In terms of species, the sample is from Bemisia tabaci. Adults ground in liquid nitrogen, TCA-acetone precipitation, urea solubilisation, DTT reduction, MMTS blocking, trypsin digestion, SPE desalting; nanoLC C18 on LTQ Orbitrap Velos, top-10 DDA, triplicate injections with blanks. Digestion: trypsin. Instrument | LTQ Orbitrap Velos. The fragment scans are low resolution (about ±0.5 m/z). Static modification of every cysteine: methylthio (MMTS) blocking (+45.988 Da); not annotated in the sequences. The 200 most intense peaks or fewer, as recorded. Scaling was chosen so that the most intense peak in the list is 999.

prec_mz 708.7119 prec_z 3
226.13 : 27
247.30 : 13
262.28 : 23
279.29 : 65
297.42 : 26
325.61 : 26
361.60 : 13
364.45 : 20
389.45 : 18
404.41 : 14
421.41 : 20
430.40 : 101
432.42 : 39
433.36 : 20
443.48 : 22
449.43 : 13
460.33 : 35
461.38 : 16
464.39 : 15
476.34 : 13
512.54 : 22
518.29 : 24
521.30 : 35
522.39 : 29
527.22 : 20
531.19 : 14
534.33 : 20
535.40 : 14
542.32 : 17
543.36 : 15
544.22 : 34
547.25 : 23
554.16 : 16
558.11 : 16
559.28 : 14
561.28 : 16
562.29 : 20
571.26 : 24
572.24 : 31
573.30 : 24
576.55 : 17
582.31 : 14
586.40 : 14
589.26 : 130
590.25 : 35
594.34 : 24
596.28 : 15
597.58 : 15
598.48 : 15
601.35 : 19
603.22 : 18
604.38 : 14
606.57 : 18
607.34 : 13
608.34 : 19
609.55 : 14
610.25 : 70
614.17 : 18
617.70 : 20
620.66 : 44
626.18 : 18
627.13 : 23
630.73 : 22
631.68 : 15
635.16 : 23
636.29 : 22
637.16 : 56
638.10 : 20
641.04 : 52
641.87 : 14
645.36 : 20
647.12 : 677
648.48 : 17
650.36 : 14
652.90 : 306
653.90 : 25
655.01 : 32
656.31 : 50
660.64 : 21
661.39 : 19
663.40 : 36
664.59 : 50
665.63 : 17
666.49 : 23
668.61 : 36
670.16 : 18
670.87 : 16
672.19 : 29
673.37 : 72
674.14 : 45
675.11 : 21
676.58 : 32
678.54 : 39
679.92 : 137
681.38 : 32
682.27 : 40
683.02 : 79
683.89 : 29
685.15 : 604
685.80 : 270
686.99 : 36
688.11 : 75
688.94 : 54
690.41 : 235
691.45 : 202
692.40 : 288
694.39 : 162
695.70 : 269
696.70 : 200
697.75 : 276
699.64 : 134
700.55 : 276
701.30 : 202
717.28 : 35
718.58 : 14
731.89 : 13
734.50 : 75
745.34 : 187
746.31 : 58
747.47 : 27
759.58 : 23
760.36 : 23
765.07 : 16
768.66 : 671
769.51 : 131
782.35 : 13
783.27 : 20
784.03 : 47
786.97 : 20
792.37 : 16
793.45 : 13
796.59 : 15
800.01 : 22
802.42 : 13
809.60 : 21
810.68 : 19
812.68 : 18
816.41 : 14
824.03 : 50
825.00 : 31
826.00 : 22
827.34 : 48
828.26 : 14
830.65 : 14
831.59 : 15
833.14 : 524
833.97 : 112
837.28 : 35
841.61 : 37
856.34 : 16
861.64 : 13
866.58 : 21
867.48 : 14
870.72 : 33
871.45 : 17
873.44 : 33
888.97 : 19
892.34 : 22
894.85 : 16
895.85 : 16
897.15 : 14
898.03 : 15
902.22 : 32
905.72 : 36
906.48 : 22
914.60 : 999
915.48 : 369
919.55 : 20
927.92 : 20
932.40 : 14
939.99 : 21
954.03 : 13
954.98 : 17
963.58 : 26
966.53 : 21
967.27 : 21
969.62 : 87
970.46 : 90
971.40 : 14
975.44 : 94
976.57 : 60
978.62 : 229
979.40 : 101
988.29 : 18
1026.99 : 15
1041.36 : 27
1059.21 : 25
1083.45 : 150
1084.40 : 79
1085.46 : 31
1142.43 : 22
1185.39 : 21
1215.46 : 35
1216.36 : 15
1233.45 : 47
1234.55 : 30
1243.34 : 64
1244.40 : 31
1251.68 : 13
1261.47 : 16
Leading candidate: APQYEKPARPLQPTATAER
Chance of being right: 0.99
PTMs: none
Precursor mass error: +0.7 ppm
Protein match: Uncharacterized protein (BEMITA_LOCUS8115, A0A9P0F4F2)
Location: 42-60
Observed mass: 2123.114 Da
Order taken from the database: P7-R9, P10-L11, P13-T14, A15-E18
Annotated peaks: 547.25 y(5), 589.26 b(5), 590.25 b(5)+i, 652.90 y(17)(3+), 685.15 y(18)(3+), 690.41 b(12)(2+), 717.28 b(6), 745.34 y(7), 746.31 y(7)+i, 768.66 y(14)(2+), 833.14 y(15)(2+), 873.44 y(8), 914.60 y(16)(2+), 975.44 b(18)(2+), 978.62 y(17)(2+), 1083.45 y(10), 1084.40 y(10)+i